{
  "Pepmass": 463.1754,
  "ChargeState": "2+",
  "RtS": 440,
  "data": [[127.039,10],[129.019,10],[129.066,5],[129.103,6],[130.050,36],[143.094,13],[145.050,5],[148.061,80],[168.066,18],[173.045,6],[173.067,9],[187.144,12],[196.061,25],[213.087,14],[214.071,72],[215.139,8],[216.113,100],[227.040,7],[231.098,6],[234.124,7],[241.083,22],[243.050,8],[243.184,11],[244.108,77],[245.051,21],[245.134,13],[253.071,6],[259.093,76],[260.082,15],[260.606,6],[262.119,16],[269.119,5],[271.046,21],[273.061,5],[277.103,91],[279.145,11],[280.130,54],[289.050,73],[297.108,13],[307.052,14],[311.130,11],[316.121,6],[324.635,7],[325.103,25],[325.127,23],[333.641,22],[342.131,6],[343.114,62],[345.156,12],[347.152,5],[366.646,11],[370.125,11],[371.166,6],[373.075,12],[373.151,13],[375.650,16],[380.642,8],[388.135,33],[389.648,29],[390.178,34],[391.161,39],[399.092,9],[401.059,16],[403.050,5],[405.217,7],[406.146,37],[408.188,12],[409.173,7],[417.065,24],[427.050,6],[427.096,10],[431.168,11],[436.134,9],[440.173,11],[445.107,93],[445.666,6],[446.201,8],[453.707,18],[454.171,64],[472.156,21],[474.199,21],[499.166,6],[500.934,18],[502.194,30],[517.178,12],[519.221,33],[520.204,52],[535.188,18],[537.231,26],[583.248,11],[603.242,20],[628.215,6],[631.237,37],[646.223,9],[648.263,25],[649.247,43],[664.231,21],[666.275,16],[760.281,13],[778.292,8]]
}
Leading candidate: NFEEEEE (prob. 0.65) or FGGEEEEE (prob. 0.20)
Precursor neutral mass: 924.336 Da
Annotation for the first candidate: y1-H2O+ = 130.05; y1+ = 148.06; a2+ = 234.12; b2-H2O+ = 244.11; y2-H2O+ = 259.09; b2+ = 262.12; y2+ = 277.10; b3-H2O+ = 373.15; y3-H2O+ = 388.14; b3+ = 391.16; y3+ = 406.15; prec-H2O++ = 454.17; b4-H2O+ = 502.19; y4-H2O+ = 517.18; b4+ = 520.20; y4+ = 535.19; b5-H2O+ = 631.24; y5-H2O+ = 646.22; b5+ = 649.25; y5+ = 664.23; b6-H2O+ = 760.28; b6+ = 778.29

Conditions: Organism(s): Homo sapiens. Conditions of this sample: strain: A375; material: melanoma cells; genotype: wild type; extract: MHC class I immunopeptides (mild acid elution); method: Orbitrap Astral, data dependent acquisition. Undigested sample; no protease applied. MS2 fragmentation method: HCD.